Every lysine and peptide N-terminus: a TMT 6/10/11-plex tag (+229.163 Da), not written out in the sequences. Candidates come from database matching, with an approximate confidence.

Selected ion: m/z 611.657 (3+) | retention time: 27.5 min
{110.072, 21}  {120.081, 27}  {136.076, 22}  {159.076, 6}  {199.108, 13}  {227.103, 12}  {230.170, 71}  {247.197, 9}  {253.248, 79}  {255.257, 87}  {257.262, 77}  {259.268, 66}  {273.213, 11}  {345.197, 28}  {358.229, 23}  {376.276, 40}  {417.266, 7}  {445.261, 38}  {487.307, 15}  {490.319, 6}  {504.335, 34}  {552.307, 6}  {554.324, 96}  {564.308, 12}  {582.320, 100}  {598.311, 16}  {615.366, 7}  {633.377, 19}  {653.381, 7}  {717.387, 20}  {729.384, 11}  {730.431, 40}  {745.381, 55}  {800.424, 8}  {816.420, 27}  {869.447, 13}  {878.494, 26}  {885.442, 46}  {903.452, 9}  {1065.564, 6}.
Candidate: unassigned
Measured neutral mass: 1831.949 Da

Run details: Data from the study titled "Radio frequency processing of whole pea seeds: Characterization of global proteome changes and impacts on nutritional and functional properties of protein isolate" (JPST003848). The sample is from Lathyrus oleraceus subsp. oleraceus. Sample conditions: material: seed protein isolate. Digestion was done with trypsin. MS/MS acquired on Q Exactive.